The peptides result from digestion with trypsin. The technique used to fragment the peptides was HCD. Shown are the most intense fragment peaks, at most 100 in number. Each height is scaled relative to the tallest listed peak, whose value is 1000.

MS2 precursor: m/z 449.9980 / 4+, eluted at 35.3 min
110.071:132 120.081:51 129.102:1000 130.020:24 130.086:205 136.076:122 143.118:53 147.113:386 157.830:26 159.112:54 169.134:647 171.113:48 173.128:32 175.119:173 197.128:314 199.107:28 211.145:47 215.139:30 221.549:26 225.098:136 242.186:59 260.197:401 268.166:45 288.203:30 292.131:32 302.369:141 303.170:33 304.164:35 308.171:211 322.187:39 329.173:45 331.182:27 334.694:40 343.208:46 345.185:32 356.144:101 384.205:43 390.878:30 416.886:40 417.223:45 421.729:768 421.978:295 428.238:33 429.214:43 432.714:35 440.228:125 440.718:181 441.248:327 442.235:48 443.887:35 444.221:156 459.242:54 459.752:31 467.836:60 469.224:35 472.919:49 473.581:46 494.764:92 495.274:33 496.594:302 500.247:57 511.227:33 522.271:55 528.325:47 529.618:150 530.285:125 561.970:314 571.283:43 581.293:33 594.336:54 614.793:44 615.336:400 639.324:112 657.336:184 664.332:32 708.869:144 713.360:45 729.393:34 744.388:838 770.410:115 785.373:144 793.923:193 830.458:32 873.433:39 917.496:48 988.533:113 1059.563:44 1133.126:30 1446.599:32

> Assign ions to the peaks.
147.11 = y1; 260.20 = y2; 615.34 = y5; 308.17 = y5++; 830.46 = y7; 917.50 = y8; 988.53 = y9; 494.76 = y9++; 1059.56 = y10; 530.29 = y10++; 594.34 = y11++; 708.87 = y14++; 472.92 = y14+++; 744.39 = y15++; 496.59 = y15+++; 793.92 = y16++; 529.62 = y16+++; 561.97 = y17+++; 421.73 = y17++++; 211.15 = b2; 129.10 = y1-H2O; 130.09 = y1-NH3; 242.19 = y2-H2O; 268.17 = internal PVA; 356.14 = internal PEE; 421.98 = y17++++ isotope

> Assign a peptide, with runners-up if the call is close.
IPVAGGDKAASSKPEEIK
How sure: confident, 99%